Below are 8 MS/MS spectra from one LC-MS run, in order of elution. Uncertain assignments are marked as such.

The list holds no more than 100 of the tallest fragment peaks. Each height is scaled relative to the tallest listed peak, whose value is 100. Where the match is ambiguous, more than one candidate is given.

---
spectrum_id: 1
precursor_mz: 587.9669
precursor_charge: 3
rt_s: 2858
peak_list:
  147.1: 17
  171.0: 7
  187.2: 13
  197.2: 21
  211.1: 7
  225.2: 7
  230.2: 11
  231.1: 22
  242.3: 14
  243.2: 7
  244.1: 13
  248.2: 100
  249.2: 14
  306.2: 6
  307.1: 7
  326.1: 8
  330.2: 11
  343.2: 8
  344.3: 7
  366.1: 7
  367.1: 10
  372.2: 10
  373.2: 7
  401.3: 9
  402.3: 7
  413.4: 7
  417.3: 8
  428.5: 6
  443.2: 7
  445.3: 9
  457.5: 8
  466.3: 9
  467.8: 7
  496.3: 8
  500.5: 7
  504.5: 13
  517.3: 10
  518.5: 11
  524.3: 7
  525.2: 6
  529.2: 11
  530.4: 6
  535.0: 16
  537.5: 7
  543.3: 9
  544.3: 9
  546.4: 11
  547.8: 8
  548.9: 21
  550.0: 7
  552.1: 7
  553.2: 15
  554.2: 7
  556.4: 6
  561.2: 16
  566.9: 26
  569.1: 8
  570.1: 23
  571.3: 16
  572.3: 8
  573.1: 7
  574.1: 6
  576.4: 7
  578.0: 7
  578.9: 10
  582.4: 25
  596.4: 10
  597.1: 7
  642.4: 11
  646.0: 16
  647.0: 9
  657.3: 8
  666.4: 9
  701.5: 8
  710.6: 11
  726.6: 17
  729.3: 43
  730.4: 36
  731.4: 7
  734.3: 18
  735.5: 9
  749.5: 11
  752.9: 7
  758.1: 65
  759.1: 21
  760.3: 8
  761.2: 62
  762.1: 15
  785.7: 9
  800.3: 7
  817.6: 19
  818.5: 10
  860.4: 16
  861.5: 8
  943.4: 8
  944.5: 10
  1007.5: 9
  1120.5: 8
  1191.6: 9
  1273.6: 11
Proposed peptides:
1. KITEVALM[+15.9949]GHLSCDTK (confidence 0.90)
Fragment matches: 147.1 -> y1+; 248.2 -> y2+; 466.3 -> y4+; 553.2 -> y5+; 666.4 -> y6+; 860.4 -> y8+; 1007.5 -> y9+; 504.5 -> y9++; 1120.5 -> y10+; 646.0 -> y12++; 710.6 -> y13++; 761.2 -> y14++; 817.6 -> y15++; 242.3 -> b2+; 343.2 -> b3+; 642.4 -> b6+; 548.9 -> b10++; 758.1 -> b14++; 230.2 -> y2-H2O+; 231.1 -> y2-NH3+; 1273.6 -> y12-NH3+; 225.2 -> b2-NH3+; 543.3 -> a5+; 596.4 -> y11++ or b11-H2O++; 1191.6 -> y11+ or b11-H2O+; 861.5 -> y8+ isotope

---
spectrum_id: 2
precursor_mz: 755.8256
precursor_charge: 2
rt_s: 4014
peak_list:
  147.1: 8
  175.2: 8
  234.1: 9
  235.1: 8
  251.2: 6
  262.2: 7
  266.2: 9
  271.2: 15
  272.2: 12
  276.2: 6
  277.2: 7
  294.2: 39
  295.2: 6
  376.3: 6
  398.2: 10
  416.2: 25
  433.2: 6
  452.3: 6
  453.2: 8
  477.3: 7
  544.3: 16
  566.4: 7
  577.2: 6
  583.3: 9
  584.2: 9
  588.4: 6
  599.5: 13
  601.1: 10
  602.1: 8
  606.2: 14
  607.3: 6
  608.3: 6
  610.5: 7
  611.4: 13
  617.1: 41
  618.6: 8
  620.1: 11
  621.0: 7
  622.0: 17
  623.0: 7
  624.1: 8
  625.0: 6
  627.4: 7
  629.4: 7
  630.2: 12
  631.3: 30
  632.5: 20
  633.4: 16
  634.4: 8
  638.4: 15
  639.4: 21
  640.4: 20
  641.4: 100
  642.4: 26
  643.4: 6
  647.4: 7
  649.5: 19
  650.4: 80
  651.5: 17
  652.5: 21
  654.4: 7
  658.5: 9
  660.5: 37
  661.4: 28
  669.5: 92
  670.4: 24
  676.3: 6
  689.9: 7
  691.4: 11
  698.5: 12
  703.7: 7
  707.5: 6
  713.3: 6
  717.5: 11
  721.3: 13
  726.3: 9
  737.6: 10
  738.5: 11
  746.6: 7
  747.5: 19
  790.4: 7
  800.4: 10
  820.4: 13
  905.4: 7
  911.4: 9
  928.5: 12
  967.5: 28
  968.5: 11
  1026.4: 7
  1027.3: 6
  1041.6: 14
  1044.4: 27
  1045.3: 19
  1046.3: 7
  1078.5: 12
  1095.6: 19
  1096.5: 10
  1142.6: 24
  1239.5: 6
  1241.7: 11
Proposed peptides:
1. DYHQFVDETNDK (confidence 0.99)
Cleavages seen: 11 of 11
Fragment matches: 147.1 -> y1+; 262.2 -> y2+; 376.3 -> y3+; 477.3 -> y4+; 606.2 -> y5+; 721.3 -> y6+; 820.4 -> y7+; 967.5 -> y8+; 1095.6 -> y9+; 617.1 -> y10++; 698.5 -> y11++; 416.2 -> b3+; 544.3 -> b4+; 691.4 -> b5+; 790.4 -> b6+; 905.4 -> b7+; 588.4 -> y5-H2O+; 1078.5 -> y9-NH3+; 398.2 -> b3-H2O+; 251.2 -> a2+; 607.3 -> y5+ isotope; 968.5 -> y8+ isotope; 1096.5 -> y9+ isotope

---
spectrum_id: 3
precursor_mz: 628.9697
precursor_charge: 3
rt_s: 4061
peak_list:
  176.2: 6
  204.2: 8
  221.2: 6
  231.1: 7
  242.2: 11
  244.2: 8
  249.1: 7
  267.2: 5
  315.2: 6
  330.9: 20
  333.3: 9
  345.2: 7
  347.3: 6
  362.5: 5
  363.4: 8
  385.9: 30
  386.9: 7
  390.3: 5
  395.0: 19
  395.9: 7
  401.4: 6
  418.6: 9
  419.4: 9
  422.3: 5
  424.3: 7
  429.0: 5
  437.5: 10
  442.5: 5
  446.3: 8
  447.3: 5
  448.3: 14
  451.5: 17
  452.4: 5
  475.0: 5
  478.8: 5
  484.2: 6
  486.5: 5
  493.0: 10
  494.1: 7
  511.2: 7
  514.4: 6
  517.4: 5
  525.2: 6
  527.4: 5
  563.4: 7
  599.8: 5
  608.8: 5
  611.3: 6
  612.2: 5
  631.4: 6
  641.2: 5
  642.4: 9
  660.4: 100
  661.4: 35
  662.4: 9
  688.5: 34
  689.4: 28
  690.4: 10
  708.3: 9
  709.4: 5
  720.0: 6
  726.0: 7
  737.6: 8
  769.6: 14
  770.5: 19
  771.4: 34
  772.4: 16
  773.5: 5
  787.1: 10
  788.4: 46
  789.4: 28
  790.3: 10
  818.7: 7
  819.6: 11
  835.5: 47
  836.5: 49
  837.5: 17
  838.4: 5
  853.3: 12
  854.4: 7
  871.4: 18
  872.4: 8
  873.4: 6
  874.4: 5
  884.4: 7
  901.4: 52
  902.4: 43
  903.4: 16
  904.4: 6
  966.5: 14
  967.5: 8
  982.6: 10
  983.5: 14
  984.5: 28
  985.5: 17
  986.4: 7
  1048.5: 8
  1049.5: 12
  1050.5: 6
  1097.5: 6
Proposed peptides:
1. GGETSEM(+15.99)YLIQPDTSIK (confidence 0.99)
Cleavages seen: 10 of 16
Fragment matches: 347.3 -> y3+; 448.3 -> y4+; 563.4 -> y5+; 660.4 -> y6+; 330.9 -> y6++; 788.4 -> y7+; 395.0 -> y7++; 901.4 -> y8+; 451.5 -> y8++; 244.2 -> b3+; 345.2 -> b4+; 708.3 -> b7+; 871.4 -> b8+; 984.5 -> b9+; 493.0 -> b9++; 1097.5 -> b10+; 242.2 -> y2-H2O+; 642.4 -> y6-H2O+; 853.3 -> b8-H2O+; 966.5 -> b9-H2O+; 661.4 -> y6+ isotope; 709.4 -> b7+ isotope; 789.4 -> y7+ isotope; 854.4 -> b8-H2O+ isotope; 872.4 -> b8+ isotope; 967.5 -> b9-H2O+ isotope; 985.5 -> b9+ isotope

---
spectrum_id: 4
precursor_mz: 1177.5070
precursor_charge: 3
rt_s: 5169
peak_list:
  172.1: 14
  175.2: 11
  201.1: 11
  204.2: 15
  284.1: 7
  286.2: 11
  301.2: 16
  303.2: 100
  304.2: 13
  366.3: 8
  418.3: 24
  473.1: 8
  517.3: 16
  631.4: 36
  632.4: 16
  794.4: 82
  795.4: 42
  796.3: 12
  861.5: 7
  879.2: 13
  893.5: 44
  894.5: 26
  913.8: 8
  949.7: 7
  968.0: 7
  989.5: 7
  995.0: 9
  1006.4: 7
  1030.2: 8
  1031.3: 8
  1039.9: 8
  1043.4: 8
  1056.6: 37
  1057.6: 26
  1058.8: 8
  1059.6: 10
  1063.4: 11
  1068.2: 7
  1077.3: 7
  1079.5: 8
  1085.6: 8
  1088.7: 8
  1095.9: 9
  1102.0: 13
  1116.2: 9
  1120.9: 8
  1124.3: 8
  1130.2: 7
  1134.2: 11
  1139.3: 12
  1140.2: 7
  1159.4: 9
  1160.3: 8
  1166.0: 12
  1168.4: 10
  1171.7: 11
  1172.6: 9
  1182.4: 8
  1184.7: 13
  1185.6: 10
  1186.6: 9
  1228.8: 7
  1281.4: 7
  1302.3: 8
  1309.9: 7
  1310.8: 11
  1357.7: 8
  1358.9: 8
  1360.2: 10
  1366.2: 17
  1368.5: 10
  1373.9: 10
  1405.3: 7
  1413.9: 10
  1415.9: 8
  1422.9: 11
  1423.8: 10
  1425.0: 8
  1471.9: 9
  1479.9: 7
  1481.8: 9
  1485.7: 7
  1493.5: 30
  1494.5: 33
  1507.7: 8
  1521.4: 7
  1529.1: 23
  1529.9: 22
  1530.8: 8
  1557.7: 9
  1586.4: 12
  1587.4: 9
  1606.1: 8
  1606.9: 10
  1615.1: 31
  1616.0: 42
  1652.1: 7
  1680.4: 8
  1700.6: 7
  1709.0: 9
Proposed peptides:
1. NGEGDACAVDIDGDGILNERDNCQYVYNVDQR (confidence 0.90)
Fragment matches: 175.2 -> y1+; 303.2 -> y2+; 418.3 -> y3+; 517.3 -> y4+; 631.4 -> y5+; 794.4 -> y6+; 893.5 -> y7+; 1056.6 -> y8+; 1184.7 -> y9+; 1357.7 -> y23++; 1494.5 -> y26++; 1616.0 -> y29++; 1680.4 -> y30++; 1709.0 -> y31++; 172.1 -> b2+; 301.2 -> b3+; 473.1 -> b5+; 1507.7 -> b28++; 1615.1 -> b30++; 1606.9 -> y29-H2O++; 284.1 -> b3-NH3+; 1310.8 -> b25-H2O++; 1360.2 -> b26-H2O++; 1171.7 -> prec-H2O+++; 632.4 -> y5+ isotope; 795.4 -> y6+ isotope; 894.5 -> y7+ isotope; 1057.6 -> y8+ isotope; 1185.6 -> y9+ isotope

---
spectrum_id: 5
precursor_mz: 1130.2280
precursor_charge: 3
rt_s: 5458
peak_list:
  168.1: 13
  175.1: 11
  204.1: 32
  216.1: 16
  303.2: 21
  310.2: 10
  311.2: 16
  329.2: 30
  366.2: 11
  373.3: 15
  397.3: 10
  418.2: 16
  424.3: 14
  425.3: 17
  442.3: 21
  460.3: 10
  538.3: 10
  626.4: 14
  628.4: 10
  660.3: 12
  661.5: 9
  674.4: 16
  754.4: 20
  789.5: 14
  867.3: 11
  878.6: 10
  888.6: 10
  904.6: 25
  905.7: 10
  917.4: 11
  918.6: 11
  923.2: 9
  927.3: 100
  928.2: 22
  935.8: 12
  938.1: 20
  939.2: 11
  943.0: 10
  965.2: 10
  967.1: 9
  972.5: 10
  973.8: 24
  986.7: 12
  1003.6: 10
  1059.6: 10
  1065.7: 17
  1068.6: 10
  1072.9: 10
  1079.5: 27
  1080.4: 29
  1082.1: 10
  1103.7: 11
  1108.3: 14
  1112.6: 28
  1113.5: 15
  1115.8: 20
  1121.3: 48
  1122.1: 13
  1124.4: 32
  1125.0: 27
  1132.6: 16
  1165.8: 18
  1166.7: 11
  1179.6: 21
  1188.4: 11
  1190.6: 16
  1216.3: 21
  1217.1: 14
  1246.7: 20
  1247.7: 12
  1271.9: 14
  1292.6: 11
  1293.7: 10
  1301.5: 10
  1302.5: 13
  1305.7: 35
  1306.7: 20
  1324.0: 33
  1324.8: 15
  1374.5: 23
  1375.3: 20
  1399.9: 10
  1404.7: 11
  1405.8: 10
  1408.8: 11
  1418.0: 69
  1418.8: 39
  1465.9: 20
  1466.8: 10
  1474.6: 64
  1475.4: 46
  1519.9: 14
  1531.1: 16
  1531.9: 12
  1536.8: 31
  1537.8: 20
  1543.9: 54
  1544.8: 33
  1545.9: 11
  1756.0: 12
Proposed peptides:
1. QSLILSTSQTTAPDAPPDPTVDQVDDTSIVVR and a sodium ion in place of a proton (+21.982 Da), position not fixed by the fragments (confidence 0.90)
Fragment matches: 175.1 -> y1+; 373.3 -> y3+; 674.4 -> y6+; 789.5 -> y7+; 904.6 -> y8+; 1003.6 -> y9+; 1246.7 -> y11+; 1543.9 -> y14+; 1756.0 -> y16+; 878.6 -> y16++; 927.3 -> y17++; 1079.5 -> y20++; 1165.8 -> y22++; 1216.3 -> y23++; 1324.0 -> y25++; 1374.5 -> y26++; 1418.0 -> y27++; 1474.6 -> y28++; 1531.1 -> y29++; 216.1 -> b2+; 329.2 -> b3+; 442.3 -> b4+; 1059.6 -> b10+; 1536.8 -> b15+; 311.2 -> b3-H2O+; 424.3 -> b4-H2O+; 425.3 -> b4-NH3+; 1399.9 -> b27-H2O++; 1408.8 -> b27++ or y27-H2O++; 1124.4 -> prec-H2O+++; 905.7 -> y8+ isotope; 1247.7 -> y11+ isotope; 1537.8 -> b15+ isotope; 1544.8 -> y14+ isotope

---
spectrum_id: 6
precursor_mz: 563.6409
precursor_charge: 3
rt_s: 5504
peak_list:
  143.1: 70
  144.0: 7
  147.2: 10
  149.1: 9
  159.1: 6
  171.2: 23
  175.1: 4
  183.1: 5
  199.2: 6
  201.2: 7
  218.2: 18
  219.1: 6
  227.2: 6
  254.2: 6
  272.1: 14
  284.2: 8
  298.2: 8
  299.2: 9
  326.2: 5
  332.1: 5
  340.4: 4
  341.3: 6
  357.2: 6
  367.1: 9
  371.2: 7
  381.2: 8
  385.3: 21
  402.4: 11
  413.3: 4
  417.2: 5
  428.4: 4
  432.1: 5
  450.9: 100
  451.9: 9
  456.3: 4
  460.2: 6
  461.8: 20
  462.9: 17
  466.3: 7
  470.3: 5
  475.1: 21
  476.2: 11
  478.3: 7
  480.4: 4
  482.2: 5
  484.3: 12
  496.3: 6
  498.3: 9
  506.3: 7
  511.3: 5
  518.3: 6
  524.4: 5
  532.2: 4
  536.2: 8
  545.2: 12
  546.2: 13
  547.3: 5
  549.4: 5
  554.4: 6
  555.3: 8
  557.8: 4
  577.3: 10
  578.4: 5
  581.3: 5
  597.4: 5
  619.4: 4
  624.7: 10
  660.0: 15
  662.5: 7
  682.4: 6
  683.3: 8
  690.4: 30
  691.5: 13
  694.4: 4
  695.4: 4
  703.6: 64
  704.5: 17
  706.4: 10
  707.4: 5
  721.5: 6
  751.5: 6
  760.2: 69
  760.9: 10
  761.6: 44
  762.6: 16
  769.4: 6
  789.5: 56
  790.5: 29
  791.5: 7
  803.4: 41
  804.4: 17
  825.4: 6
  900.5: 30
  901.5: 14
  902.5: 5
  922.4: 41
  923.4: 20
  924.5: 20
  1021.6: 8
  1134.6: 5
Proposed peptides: unidentified

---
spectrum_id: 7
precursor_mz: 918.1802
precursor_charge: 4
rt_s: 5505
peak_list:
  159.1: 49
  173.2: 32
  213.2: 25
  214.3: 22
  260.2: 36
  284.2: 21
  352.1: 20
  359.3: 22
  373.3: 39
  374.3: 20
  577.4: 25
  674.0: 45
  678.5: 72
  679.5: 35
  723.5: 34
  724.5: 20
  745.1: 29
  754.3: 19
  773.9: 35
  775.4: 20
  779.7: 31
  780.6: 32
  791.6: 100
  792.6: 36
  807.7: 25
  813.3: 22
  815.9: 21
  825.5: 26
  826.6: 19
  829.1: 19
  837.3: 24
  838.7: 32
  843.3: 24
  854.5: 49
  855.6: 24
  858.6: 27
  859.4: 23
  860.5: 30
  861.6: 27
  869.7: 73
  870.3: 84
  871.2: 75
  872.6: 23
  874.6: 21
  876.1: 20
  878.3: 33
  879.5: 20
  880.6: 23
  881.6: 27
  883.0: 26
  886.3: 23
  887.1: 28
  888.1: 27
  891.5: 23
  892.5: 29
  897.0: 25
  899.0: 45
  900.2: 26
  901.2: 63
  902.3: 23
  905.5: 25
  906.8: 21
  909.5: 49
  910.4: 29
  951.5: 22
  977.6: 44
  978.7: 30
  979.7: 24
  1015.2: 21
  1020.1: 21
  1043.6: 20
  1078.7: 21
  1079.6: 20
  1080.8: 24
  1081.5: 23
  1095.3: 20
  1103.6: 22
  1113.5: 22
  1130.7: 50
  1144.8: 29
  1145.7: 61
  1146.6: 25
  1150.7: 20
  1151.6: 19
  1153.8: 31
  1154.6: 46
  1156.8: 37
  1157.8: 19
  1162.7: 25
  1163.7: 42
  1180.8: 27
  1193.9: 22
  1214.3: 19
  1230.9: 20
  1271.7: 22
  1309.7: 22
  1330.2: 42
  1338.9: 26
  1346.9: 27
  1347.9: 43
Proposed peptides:
1. QLNYQHSDGSYSTFGNHGGGNTPGN(+0.98)TWLTAFVLK (confidence 0.30)
2. QLNYQHSDGSYSTFGNHGGGN(+0.98)TPGNTWLTAFVLK (confidence 0.30)
3. QLNYQHSDGSYSTFGN(+0.98)HGGGNTPGNTWLTAFVLK (confidence 0.25)
4. Q(+0.98)LNYQHSDGSYSTFGNHGGGNTPGNTWLTAFVLK (confidence 0.05)
Fragment matches (first sequence): 260.2 -> y2+; 359.3 -> y3+; 577.4 -> y5+; 678.5 -> y6+; 791.6 -> y7+; 977.6 -> y8+; 1078.7 -> y9+; 1193.9 -> y10+; 1347.9 -> y12+; 1095.3 -> y21++; 1145.7 -> y22++; 1043.6 -> b9+; 1130.7 -> b10+; 775.4 -> b22+++; 807.7 -> b23+++; 1113.5 -> b10-NH3+; 159.1 -> immonium W; 679.5 -> y6+ isotope; 792.6 -> y7+ isotope; 978.7 -> y8+ isotope

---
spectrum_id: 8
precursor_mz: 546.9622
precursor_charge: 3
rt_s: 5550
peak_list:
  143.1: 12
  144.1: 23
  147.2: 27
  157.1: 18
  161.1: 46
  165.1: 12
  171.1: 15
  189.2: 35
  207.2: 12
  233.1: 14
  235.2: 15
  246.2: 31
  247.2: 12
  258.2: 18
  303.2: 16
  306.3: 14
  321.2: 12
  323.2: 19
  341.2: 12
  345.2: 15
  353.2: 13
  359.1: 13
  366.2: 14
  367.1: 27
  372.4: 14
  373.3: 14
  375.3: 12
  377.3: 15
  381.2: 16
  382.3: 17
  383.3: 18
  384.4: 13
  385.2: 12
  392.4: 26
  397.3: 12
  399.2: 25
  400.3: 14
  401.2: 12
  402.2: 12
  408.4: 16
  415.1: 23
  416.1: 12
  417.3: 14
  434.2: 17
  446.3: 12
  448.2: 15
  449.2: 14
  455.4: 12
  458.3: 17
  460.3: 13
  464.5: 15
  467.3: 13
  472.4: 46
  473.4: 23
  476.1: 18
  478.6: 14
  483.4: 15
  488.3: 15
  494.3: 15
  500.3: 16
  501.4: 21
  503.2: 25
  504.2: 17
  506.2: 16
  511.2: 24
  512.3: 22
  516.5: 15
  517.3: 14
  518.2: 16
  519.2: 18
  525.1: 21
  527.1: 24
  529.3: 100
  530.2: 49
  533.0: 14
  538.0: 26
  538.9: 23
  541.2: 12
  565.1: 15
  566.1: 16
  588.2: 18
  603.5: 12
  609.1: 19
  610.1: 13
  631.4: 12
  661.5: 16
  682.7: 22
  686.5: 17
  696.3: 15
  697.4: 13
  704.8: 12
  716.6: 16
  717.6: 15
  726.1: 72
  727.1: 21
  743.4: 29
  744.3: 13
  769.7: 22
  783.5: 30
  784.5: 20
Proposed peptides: none found

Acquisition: Plasma-derived extracellular vesicles from P. vivax-infected liver-chimeric FRG huHep mice were profiled by proteomics. Mice were uninfected, infected by mosquito bite or intravenous sporozoites, and some were treated with MMV048, tafenoquine or DMSO to enrich latent hypnozoites. The aim is to find parasite proteins in EVs as hypnozoite biomarkers. Plasma EVs isolated by size-exclusion chromatography, digested with PreOmics kit, analysed on EASY-nLC 1200 with Orbitrap Fusion Lumos, DDA, 90 min gradient. Recorded for this sample: material: plasma extracellular vesicles. The peptides result from digestion with trypsin. Run on Orbitrap Fusion Lumos, fragmented with HCD. Fragment masses are of low resolution, good to about 0.5 m/z.